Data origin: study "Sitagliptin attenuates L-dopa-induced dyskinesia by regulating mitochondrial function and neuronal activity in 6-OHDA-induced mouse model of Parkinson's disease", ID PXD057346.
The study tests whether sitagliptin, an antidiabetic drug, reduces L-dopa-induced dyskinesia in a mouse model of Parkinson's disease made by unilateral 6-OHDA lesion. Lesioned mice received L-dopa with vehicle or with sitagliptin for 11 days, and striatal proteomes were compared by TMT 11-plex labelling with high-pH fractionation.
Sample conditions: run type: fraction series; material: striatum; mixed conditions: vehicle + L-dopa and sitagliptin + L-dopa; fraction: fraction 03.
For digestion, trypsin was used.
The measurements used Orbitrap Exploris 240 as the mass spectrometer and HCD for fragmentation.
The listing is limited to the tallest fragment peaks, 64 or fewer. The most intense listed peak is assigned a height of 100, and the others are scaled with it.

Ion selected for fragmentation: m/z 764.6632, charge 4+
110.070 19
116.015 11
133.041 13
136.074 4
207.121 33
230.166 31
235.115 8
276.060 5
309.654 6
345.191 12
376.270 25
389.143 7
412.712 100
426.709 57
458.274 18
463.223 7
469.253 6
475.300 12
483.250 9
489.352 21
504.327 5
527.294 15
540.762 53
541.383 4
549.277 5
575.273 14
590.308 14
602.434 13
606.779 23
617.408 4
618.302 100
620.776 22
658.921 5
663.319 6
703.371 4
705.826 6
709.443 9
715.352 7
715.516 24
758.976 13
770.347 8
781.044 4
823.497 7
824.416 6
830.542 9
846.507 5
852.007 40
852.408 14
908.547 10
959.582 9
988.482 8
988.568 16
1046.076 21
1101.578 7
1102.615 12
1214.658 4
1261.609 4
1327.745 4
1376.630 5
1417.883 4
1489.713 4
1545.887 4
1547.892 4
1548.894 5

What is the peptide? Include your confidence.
{"[TMT6plex]-DLC[Carbamidomethyl]PHLDC[Carbamidomethyl]IGEVTK[TMT6plex]EDLLLK[TMT6plex]": "very strong"}

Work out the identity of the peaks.
618.302 b3; 426.709 b5^2; 540.762 b7^2; 852.007 y11^2; 207.121 int(PH-CO); 230.166 intact tag; 376.270 y1; 715.516 y4; 620.776 b8^2; 489.352 y2; 1046.076 y14^2; 110.070 immonium H; 458.274 b2; 988.568 y13^2; 852.408 b5; 590.308 a3; 758.976 y9^2; 133.041 immonium C(cam); 602.434 y3; 1102.615 y15^2; 345.191 b1; 908.547 y12^2; 709.443 y8^2; 959.582 y6; 830.542 y5; 483.250 b6^2; 235.115 int(PH); 770.347 b11^2; 463.223 int(PHLD); 389.143 int(LDC[Carbamidomethyl]); 715.352 b4; 823.497 y10^2; 824.416 a5; 705.826 b10^2; 276.060 int(DC[Carbamidomethyl]); 658.921 y7^2; 781.044 b16^3; 1417.883 y8; 703.371 int(TK[TMT6plex]ED)